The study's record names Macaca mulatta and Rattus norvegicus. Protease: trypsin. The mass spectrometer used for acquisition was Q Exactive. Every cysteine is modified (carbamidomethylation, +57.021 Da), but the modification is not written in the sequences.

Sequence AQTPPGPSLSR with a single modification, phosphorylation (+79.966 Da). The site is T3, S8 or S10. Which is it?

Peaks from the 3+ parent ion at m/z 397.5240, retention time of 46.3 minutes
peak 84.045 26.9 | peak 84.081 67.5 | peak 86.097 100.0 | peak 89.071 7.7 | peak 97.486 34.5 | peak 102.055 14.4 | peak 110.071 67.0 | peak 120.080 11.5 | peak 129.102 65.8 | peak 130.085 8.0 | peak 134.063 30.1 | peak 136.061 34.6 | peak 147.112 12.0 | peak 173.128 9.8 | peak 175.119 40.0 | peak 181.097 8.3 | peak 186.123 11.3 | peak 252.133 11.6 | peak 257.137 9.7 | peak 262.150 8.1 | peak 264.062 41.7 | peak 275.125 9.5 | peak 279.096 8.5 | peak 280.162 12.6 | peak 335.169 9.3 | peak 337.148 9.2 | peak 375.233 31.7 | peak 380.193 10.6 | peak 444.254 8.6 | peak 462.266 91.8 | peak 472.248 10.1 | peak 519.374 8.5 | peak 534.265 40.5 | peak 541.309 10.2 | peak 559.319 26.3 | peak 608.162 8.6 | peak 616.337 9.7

AQT[Phospho]PPGPSLSR, with T3 as the site. Take y5^2+ at 280.162, y4 at 462.266 and y5 at 559.319: this evidence fits T3 and not S8. A fit to y3 at 375.233, y4 at 462.266 and y5 at 559.319 is obtained with T3 and not with S10.

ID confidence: confident, 99%
Peak annotations:
175.119 → y1
262.150 → y2
375.233 → y3
462.266 → y4
559.319 → y5
280.162 → y5^2+
616.337 → y6
444.254 → y4-H2O
541.309 → y5-H2O
380.193 → b4-H3PO4
534.265 → b6-H3PO4
252.133 → PPG internal
84.045 → Imm-Q-NH3
86.097 → Imm-L/I